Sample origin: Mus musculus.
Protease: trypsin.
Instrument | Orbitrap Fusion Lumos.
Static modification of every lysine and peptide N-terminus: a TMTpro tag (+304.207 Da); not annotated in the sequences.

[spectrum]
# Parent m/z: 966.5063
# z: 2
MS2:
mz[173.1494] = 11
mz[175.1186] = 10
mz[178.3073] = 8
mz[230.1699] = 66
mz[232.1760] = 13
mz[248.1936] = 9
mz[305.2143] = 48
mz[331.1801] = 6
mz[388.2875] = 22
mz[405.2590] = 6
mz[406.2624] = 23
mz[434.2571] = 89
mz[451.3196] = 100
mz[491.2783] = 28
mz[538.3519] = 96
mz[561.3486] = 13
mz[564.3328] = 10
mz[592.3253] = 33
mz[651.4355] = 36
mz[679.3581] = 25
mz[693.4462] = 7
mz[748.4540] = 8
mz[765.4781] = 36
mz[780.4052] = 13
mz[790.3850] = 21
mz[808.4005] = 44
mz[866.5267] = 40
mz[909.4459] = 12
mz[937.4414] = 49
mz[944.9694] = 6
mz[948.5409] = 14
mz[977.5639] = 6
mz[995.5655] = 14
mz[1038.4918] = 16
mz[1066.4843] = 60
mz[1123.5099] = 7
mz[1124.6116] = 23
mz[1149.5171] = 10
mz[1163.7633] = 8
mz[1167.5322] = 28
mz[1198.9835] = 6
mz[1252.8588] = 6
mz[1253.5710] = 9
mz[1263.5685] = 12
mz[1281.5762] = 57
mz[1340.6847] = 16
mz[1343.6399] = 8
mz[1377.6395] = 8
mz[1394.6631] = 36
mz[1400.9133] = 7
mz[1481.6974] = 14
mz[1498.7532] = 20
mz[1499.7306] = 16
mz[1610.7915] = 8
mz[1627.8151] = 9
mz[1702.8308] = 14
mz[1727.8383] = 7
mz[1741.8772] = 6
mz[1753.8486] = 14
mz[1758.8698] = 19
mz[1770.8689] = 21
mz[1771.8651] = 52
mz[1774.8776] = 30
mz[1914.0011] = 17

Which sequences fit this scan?
EGTSEEETNLSK
Confidence in the match: firm, 99%

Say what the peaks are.
y1 451.3196
y2 538.3519
y3 651.4355
y4 765.4781
y5 866.5267
y6 995.5655
y7 1124.6116
y9 1340.6847
y11 1498.7532
b1 434.2571
b2 491.2783
b3 592.3253
b4 679.3581
b5 808.4005
b6 937.4414
b7 1066.4843
b8 1167.5322
b9 1281.5762
b10 1394.6631
b11 1481.6974
y4-17 748.4540
y6-18 977.5639
b5-18 790.3850
b8-18 1149.5171
b9-18 1263.5685
b10-17 1377.6395
a1 406.2624
a3 564.3328
a5 780.4052
a6 909.4459
a7 1038.4918
intact tag 305.2143

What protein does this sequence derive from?
Carboxylic ester hydrolase (Ces1b, D3Z5G7), residues 483 to 494.

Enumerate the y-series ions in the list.
y1, y2, y3, y4, y5, y6, y7, y9 and y11.

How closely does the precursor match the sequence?
Computed m/z 966.5063, giving 0.0 ppm error.

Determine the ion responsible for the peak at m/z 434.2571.
The ion observed at m/z 434.2571 is b1. It represents the first residue (E), charge 1+.